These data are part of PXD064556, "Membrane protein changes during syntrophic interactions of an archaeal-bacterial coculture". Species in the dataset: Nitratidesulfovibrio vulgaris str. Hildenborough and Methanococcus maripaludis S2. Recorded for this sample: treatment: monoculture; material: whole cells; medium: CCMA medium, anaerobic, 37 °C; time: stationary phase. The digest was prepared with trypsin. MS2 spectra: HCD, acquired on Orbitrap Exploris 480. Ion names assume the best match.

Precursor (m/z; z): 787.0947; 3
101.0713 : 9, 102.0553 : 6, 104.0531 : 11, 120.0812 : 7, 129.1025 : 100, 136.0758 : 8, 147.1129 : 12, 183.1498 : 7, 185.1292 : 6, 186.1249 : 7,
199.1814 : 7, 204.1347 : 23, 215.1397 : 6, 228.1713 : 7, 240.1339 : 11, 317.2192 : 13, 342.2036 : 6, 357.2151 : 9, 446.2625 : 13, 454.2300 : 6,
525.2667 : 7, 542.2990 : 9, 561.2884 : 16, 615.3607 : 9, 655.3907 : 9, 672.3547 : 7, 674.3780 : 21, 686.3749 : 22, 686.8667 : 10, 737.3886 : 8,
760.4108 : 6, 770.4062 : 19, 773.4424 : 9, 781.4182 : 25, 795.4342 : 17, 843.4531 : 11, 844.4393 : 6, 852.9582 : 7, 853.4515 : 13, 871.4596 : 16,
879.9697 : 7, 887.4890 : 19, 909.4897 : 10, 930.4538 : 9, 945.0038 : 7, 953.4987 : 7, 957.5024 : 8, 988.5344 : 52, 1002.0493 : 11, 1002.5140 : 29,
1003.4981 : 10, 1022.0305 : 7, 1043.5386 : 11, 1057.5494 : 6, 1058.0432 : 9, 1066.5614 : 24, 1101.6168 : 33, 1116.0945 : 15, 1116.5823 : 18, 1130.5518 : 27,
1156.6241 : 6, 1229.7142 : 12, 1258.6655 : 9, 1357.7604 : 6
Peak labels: 147.11 y1; 204.13 y2; 317.22 y3; 446.26 y4; 561.29 y5; 674.38 y6; 773.44 y7; 887.49 y8; 988.53 y9; 1101.62 y10; 1229.71 y11; 615.36 y11^2; 1357.76 y12; 795.43 y14^2; 852.96 y15^2; 909.49 y16^2; 945.00 y17^2; 1066.56 y19^2; 1116.09 y20^2; 228.17 b2; 357.22 b3; 542.30 b5; 770.41 b7; 871.46 b8; 1130.55 b10; 1258.67 b11; 686.37 b12^2; 843.45 b15^2; 957.50 b17^2; 1022.03 b18^2; 129.10 y1-H2O; 186.12 y2-H2O; 844.44 y15-NH3^2; 1057.55 y19-H2O^2; 1058.04 y19-NH3^2; 454.23 b4-NH3; 525.27 b5-NH3; 853.45 b8-H2O; 781.42 p-NH3^3; 185.13 internal AI; 215.14 internal IT; 101.07 imm(Q); 102.06 imm(E); 104.05 imm(M)
Call: KVENAIDTMQKITNVIDELGK
Estimated confidence: 99%
Modifications: none; Chemical formula: C101H175N27O35S; Monoisotopic mass: 2358.2465 Da; Precursor mass error: +6.7 ppm; Explained intensity: 78%; Bonds covered: 20 of 20; Protein match: Methyl-accepting chemotaxis protein (MMP0413, Q6M058); Neutral mass: 2358.262 Da; Residues the ladder does not order: none